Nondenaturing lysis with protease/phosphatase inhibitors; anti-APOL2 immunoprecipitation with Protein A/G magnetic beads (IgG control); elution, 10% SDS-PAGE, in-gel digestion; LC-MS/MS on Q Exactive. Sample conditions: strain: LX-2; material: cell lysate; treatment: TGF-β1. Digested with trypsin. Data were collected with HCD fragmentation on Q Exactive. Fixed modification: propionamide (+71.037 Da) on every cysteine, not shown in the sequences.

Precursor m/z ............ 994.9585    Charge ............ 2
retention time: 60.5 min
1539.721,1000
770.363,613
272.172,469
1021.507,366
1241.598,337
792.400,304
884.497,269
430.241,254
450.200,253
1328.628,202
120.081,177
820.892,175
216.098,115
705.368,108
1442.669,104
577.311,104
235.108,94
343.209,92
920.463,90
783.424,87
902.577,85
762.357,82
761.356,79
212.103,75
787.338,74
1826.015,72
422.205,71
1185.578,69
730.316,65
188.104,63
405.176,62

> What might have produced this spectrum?
FSNTPNSGYTQSQFSAPR
How sure: high, 99%

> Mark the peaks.
y14 = 1539.721, y14++ = 770.363, y2 = 272.172, y9 = 1021.507, y11 = 1241.598, y7 = 792.400, y4 = 430.241, b4 = 450.200, y12 = 1328.628, imm F = 120.081, y15++ = 820.892, internal NT = 216.098, y6 = 705.368, y13 = 1442.669, y5 = 577.311, b2 = 235.108, y3 = 343.209, y8 = 920.463, y14-H2O++ = 761.356, internal PN = 212.103, b8-H2O = 787.338, a4 = 422.205, b7-H2O = 730.316, internal NT-CO = 188.104

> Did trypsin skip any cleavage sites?
Missed cleavages: none.